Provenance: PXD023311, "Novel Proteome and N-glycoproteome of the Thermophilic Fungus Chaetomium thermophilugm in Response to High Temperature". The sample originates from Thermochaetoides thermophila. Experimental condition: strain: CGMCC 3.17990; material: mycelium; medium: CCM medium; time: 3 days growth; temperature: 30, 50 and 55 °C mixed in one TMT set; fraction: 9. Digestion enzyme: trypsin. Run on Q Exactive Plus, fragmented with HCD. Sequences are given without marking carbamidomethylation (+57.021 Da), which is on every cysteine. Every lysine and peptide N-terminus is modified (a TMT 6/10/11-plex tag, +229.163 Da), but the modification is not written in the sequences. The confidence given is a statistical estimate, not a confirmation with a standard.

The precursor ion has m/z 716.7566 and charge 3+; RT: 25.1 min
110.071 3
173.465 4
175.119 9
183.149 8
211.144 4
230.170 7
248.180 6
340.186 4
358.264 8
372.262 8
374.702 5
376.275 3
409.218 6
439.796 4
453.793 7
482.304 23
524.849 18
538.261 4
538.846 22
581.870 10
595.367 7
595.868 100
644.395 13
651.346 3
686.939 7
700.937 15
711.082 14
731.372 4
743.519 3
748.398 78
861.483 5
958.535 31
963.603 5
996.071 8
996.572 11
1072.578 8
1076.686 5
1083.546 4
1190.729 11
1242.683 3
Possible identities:
- KGVYGLNPIPIEYAR - firm, 99%
Modified residues: only the fixed ones; Theoretical neutral mass: 2147.2509 Da; Precursor mass error: -1.3 ppm; Backbone bonds with an ion: 11 of 14; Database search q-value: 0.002; Source protein: Large ribosomal subunit protein mL40 (CTHT_0031280, G0S4K0); Taxon: Chaetomium thermophilum; Precursor neutral mass: 2147.248 Da; Order not fixed by the main ion series: K1-V3, Y13-A14
Ion assignments:
110.071 3 unknown
173.465 4 unknown
175.119 9 y1+
183.149 8 int. PI-CO
211.144 4 int. PI
230.170 7 whole tag
248.180 6 unknown
340.186 4 int. PIE
358.264 8 unknown
372.262 8 b3++
374.702 5 y6++
376.275 3 unknown
409.218 6 y3+
439.796 4 unknown
453.793 7 b4++
482.304 23 b5++
524.849 18 unknown
538.261 4 y4+
538.846 22 b6++
581.870 10 unknown
595.367 7 unknown
595.868 100 b7++
644.395 13 b8++
651.346 3 y5+
686.939 7 unknown
700.937 15 b9++
711.082 14 precursor-NH3+++
731.372 4 y6-NH3+
743.519 3 b3+
748.398 78 y6+
861.483 5 y7+
958.535 31 y8+
963.603 5 b5+
996.071 8 unknown
996.572 11 unknown
1072.578 8 y9+
1076.686 5 b6+
1083.546 4 unknown
1190.729 11 b7+
1242.683 3 y11+